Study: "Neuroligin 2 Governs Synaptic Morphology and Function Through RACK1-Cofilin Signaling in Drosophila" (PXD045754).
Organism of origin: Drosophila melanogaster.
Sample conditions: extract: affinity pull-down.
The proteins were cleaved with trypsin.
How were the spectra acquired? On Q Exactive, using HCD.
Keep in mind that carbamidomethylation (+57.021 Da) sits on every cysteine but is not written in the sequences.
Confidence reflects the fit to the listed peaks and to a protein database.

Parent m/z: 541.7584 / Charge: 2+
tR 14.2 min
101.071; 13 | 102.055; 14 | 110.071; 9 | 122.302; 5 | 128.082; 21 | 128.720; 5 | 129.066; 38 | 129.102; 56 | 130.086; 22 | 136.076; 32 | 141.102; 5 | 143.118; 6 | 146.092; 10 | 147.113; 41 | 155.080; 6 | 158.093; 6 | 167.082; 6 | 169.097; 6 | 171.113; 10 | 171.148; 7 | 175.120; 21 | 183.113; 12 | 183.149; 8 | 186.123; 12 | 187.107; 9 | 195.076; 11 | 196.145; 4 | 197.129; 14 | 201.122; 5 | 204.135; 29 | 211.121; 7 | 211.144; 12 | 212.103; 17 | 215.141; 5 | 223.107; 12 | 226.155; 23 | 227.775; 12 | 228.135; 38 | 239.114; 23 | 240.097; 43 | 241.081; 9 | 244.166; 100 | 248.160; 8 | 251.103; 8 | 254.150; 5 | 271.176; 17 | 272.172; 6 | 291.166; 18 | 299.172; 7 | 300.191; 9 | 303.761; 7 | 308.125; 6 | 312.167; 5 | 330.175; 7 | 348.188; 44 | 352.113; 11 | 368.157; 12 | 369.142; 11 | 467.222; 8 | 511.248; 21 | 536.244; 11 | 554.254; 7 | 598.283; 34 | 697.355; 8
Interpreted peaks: 147.113 (y1) | 204.135 (y2) | 291.166 (y3) | 348.188 (y4) | 511.248 (y5) | 598.283 (y6) | 697.355 (y7) | 129.102 (y1-H2O) | 130.086 (y1-NH3) | 186.123 (y2-H2O) | 187.107 (y2-NH3) | 330.175 (y4-H2O) | 239.114 (b2-H2O) | 240.097 (b2-NH3) | 368.157 (b3-H2O) | 369.142 (b3-NH3) | 467.222 (b4-H2O) | 554.254 (b5-H2O) | 101.071 (a1) | 308.125 (internal SYG) | 102.055 (imm(E)) | 136.076 (imm(Y))
Call: QQEVSYGSGK
Confidence: 0.99
Chemical formula: C45H71N13O18; Monoisotopic mass: 1081.5040 Da; Intensity explained: 46%; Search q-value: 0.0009; Order taken from the database: Q1-E3